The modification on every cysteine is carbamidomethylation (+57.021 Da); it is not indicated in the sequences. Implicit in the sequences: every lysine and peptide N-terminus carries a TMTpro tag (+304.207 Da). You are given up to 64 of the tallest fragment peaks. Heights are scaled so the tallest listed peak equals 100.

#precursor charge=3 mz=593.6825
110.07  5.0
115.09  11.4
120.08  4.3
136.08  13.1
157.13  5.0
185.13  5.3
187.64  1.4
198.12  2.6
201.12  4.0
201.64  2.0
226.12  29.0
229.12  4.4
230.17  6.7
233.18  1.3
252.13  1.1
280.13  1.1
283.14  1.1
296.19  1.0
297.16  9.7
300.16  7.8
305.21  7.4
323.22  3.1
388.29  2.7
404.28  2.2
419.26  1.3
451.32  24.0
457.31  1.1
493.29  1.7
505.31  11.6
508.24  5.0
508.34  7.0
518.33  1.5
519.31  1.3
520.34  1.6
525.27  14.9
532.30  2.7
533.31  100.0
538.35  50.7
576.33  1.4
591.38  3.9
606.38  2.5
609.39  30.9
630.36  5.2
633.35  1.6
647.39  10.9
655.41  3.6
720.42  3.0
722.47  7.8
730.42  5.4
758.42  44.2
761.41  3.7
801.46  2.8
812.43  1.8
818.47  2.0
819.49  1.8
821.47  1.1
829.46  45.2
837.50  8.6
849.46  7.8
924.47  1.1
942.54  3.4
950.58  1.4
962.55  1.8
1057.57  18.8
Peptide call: PMPQALDLASK [99%]
Chemical formula: C67[13C]14H137N15[15N]4O22S
Monoisotopic mass: 1778.0257 Da
Mass error: -0.0 ppm
Matched intensity: 80%
Bond coverage: 9 of 10
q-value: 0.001
Protein: Alpha-2-macroglobulin-like protein 1 (LOC103063139, A0A9F5J6T7)
Residues: 749-759
Taxon: Python bivittatus
Annotation:
  157.13 int. AL-CO
  185.13 int. AL
  198.12 int. PQ-CO
  201.12 int. LD-CO
  226.12 int. PQ
  229.12 int. LD
  296.19 y3-H2O++
  297.16 int. PQA
  300.16 int. ALD
  305.21 tag ion
  419.26 y5++
  451.32 y1+
  505.31 a2+
  520.34 y2-H2O+
  525.27 int. PQALD
  533.31 b2+
  538.35 y2+
  591.38 y3-H2O+
  609.39 y3+
  630.36 b3+
  722.47 y4+
  730.42 a4+
  758.42 b4+
  801.46 a5+
  812.43 b5-NH3+
  819.49 y5-H2O+
  829.46 b5+
  837.50 y5+
  942.54 b6+
  950.58 y6+
  1057.57 b7+

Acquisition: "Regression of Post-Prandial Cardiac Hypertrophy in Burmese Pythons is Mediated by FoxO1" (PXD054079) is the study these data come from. The specimen is from Python bivittatus. Sample conditions: material: heart ventricle tissue; mixed: pooled feeding timepoints (TMT multiplex). Proteins were subjected to digestion with trypsin. Mass spectrometer: Q Exactive HF-X. The software merged each recognised isotope cluster into one peak at charge 1.